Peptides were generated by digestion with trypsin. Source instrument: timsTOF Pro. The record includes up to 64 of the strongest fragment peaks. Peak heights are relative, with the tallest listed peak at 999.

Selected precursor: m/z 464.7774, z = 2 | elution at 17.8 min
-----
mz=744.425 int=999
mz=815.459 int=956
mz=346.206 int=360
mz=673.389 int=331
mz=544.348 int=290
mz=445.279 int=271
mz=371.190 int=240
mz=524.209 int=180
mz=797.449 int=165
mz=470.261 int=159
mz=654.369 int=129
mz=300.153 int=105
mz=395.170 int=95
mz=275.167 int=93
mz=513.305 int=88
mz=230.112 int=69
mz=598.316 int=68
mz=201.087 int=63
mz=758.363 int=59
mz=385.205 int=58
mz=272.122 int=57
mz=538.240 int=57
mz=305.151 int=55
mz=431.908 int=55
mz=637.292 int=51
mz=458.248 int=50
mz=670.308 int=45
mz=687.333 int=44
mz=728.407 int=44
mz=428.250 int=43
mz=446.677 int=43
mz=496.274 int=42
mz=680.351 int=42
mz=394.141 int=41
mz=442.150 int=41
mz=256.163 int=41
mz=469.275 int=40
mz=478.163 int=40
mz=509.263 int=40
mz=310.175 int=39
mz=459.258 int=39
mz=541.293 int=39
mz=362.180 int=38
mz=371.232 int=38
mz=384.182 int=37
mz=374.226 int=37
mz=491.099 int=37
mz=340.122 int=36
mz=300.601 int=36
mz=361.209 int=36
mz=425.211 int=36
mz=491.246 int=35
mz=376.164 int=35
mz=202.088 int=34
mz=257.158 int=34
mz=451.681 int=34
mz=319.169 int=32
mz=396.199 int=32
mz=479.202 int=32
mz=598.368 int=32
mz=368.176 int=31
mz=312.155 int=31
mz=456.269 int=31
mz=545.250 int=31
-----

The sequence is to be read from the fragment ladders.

The precursor at m/z 464.7774 with charge 2+ has a neutral mass of 927.540 Da.

y ladder, read from the C-terminal end, beginning with water plus a proton (19.018):
y2 275.167: +256.149 = tentatively K + Q, order unknown
y3 346.206: +71.039 = A
y4 445.279: +99.073 = V
y5 544.348: +99.069 = V
y6 673.389: +129.041 = E
y7 744.425: +71.036 = A
y8 815.459: +71.034 = A
Step from the final y ion to the whole peptide (MH+): 113.09 = L/I

b series | from N-terminus | start H+ (1.007):
b(n) 256.163: +255.156 = tentatively R + V, order unknown
b(n) 385.205: +129.042 = E
b(n) 654.369: +269.164 = a stretch of undetermined residues
What is left from the last b ion to MH+ less water: 256.17 = tentatively K + Q, order unknown

So far the sequence reads LAAEVVA(256.149 Da), with masses in place of the unread parts. Mass does not tell L from I, so L stands for either.

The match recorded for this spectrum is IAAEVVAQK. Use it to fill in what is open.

- QK: calculated 256.154, observed 256.149
The whole peptide comes to 927.539 Da, against 927.540 measured.

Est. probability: 99%
Peaks accounted for: int AE 201.09, b3 256.16, y2-H2O 257.16, int AAE 272.12, y2 275.17, int AEV 300.15, y3 346.21, int AAEV 371.19, b4 385.21, y4-NH3 428.25, y4 445.28, prec-NH3^2 456.27, y5 544.35, b7 654.37, y6 673.39, y7 744.43, y8-H2O 797.45, y8 815.46
Further peaks fit a co-eluting peptide: DAAHEIANDPDVK (3+), giving y3 361.21, b5 524.21, b6 637.29, y7 758.36